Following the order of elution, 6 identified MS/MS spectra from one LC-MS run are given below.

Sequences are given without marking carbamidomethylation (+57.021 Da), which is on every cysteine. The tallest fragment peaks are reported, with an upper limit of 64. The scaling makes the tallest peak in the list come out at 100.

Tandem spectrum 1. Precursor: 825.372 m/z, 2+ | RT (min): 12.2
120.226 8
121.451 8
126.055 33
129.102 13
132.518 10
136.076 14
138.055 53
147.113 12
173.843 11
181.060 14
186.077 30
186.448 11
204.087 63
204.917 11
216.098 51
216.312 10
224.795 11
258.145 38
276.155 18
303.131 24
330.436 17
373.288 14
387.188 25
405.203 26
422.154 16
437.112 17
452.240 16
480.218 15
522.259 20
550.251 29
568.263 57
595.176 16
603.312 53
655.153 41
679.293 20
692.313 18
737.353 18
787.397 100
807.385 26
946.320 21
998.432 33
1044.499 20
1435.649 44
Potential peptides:
  SQSSDTEQPSPTSGGGK | 90%
Chemical formula: C64H104N20O31; Protein's organism: Mus musculus; Precursor neutral mass: 1648.729 Da
Fragment ions: 129.102 is y1-H2O, 147.113 is y1, 216.098 is b2, 303.131 is b3, 603.312 is y7, 787.397 is y9, 1044.499 is y11

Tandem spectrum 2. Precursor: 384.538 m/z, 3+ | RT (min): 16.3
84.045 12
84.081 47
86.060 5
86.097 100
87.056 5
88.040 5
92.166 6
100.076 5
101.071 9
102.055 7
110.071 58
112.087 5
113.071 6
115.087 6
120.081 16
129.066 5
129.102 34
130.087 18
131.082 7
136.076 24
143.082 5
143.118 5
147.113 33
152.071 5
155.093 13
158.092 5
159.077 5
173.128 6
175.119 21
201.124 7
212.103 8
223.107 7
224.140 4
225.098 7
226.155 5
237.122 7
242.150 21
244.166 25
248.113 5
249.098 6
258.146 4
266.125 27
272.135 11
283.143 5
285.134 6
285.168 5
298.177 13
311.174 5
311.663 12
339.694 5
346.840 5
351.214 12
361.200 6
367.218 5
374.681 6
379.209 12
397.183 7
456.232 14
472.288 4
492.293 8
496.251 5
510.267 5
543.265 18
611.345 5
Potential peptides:
  IPNANVSGSHR | 90%
Chemical formula: C47H78N18O16; Protein's organism: Mus musculus; Precursor neutral mass: 1150.592 Da
Fragment ions: 86.097 is Imm-L/I, 87.056 is Imm-N, 110.071 is Imm-H, 112.087 is Imm-R-NH3, 158.092 is y1-NH3, 175.119 is y1, 272.135 is y5^2, 283.143 is int(PNA), 346.840 is y10^3, 397.183 is int(PNAN), 456.232 is y4, 496.251 is int(PNANV), 510.267 is b5, 543.265 is y5

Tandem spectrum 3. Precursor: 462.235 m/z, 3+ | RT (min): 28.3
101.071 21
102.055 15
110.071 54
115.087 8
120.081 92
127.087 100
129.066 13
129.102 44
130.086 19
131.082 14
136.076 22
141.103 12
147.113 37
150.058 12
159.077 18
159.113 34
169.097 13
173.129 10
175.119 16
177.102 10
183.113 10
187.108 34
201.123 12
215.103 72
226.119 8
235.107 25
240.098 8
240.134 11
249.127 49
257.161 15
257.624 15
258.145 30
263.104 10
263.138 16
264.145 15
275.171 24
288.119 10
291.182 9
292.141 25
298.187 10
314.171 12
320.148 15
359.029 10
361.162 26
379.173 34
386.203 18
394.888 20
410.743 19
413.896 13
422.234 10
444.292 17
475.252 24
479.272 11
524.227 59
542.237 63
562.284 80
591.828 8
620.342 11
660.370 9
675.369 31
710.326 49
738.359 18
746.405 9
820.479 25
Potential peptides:
  HVSSMPAPRQM[+15.9949]K | 85%
  something unlisted | 15%
Chemical formula: C57H97N19O17S2; Protein's organism: Mus musculus; Precursor neutral mass: 1383.683 Da
Fragment ions: 101.071 is Imm-Q, 110.071 is Imm-H, 129.102 is y1-H2O, 130.086 is y1-NH3, 147.113 is y1, 320.148 is b6^2, 422.234 is y7^2, 524.227 is b5-H2O, 542.237 is b5, 675.369 is y5, 710.326 is b7, 746.405 is y6

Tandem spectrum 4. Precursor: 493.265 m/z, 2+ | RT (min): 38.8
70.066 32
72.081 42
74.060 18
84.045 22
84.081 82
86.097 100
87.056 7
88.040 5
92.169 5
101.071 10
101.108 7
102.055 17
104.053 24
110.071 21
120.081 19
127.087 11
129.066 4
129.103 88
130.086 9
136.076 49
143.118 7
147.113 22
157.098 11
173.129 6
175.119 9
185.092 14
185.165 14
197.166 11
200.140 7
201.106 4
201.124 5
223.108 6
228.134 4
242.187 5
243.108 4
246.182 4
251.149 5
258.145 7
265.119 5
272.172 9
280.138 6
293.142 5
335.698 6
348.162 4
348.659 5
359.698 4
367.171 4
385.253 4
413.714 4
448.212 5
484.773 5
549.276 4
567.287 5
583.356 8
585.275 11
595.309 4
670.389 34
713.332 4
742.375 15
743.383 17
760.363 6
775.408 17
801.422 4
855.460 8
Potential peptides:
  SPMPSTLPR | 99%
Chemical formula: C42H72N12O13S; Protein's organism: Mus musculus; Precursor neutral mass: 984.515 Da
Fragment ions: 70.066 is Imm-P, 74.060 is Imm-T, 86.097 is Imm-L/I, 104.053 is Imm-M, 157.098 is a2, 175.119 is y1, 185.092 is b2, 272.172 is y2, 335.698 is y6^2, 385.253 is y3, 670.389 is y6, 801.422 is y7

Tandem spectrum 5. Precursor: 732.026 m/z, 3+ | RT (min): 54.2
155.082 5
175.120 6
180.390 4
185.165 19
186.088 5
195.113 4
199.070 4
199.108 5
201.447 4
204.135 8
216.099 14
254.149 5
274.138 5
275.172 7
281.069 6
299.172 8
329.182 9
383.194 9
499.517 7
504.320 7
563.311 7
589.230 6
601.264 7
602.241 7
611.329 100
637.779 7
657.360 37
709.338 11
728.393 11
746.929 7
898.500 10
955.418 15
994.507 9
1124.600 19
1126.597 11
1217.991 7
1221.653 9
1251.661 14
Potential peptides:
  SQGGGDSVSPTPPEGLAPGVEAGK | 90%
Chemical formula: C92H148N26O36; Protein's organism: Mus musculus; Precursor neutral mass: 2193.056 Da
Fragment ions: 155.082 is int(PG), 186.088 is int(QG), 195.113 is int(PP), 199.070 is b2-NH3, 199.108 is int(PT), 204.135 is y2, 216.099 is b2, 254.149 is int(PGV), 275.172 is y3, 329.182 is y7^2, 383.194 is int(SPTP), 589.230 is b7, 611.329 is y13^2, 657.360 is y7, 728.393 is y8, 898.500 is y10, 955.418 is b11-H2O, 1124.600 is y12, 1221.653 is y13

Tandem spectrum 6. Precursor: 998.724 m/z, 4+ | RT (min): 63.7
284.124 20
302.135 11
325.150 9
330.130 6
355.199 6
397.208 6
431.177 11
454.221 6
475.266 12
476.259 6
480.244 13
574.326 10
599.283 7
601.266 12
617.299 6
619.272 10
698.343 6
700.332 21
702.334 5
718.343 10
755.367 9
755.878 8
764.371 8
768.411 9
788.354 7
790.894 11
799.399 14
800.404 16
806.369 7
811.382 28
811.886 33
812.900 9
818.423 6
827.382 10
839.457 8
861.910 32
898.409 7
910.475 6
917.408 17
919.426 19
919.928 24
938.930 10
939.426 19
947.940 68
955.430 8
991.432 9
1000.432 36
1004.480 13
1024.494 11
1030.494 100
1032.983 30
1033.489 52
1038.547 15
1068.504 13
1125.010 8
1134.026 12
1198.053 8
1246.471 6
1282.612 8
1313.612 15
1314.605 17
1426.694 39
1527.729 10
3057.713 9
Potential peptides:
  [-17.0265]-QAAAQPHTEIPEGITAEEAGIGDTPNQEDQAAGHVTQAR | 99%
Chemical formula: C166H259N51O64; Protein's organism: Mus musculus; Precursor neutral mass: 3990.867 Da
Fragment ions: 284.124 is int(PEG), 302.135 is int(TAE), 325.150 is b4, 330.130 is int(AEE), 397.208 is int(IPEG), 431.177 is int(TAEE), 475.266 is y4, 574.326 is y5, 755.367 is b15-H2O^2, 764.371 is b15^2, 768.411 is y7, 788.354 is b8, 790.894 is b16-H2O^2, 811.382 is y15^2, 811.886 is y15^2 M+1, 839.457 is y8, 861.910 is y16^2, 910.475 is y9, 917.408 is b9, 919.426 is y17^2, 919.928 is b18-H2O^2, 938.930 is y18-H2O^2, 939.426 is y18-NH3^2, 947.940 is y18^2, 1004.480 is y19^2, 1024.494 is y20-NH3^2, 1030.494 is b10, 1032.983 is y20^2, 1033.489 is y20^2 M+1, 1038.547 is y10, 1068.504 is y21^2, 1282.612 is y12, 1313.612 is b13, 1314.605 is b13 M+1, 1426.694 is b14, 1527.729 is b15

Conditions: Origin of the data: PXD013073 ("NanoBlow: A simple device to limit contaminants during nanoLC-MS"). Derived from Mus musculus. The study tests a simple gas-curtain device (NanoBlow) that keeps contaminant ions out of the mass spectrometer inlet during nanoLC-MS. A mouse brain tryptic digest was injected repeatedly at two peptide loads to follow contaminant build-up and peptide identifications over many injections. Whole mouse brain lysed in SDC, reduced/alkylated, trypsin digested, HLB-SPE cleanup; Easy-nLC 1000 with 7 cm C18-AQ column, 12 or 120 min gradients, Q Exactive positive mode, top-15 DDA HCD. Sample conditions: material: brain tryptic digest; dose: 100 ng peptide injected. Digestion of the proteins employed trypsin. Fragmentation by HCD; spectra measured on Q Exactive.